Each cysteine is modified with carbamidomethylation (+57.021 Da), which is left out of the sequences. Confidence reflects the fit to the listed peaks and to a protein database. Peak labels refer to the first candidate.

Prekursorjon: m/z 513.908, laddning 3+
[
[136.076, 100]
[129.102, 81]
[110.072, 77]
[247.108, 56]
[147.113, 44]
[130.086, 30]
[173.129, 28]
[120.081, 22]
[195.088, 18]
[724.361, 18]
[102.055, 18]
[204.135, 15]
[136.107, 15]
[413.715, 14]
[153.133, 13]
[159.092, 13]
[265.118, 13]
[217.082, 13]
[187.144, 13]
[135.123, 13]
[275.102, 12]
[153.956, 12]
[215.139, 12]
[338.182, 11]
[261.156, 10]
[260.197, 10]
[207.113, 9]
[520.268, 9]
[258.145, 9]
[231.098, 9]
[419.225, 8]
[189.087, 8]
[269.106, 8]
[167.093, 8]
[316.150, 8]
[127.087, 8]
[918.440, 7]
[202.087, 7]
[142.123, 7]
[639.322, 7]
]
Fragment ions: 147.113: y1 +K | 204.135: y2 +G | 419.225: y4 +TN | 724.361: y7 +SAF | 918.440: y9 +GH | 129.102: y1-H2O | 130.086: y1-NH3 | 275.102: b2-H2O | 102.055: a1 | 265.118: a2 | 167.093: int(GH-CO) | 187.144: int(TI-CO) | 189.087: int(DT-CO) | 195.088: int(GH) | 215.139: int(TI) | 217.082: int(DT) | 110.072: imm. H | 120.081: imm. F | 136.076: imm. Y
Likeliest peptide: EYDTIGHSAFTNGK
Probability correct: 90%
Modified residues: none
Calculated mass: 1538.7001 Da

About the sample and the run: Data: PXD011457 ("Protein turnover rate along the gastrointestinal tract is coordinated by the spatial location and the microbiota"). Species of origin: Mus musculus. Conditions of this sample: fraction: SAX fraction pH 3. Digested with trypsin. The fragments were produced by HCD.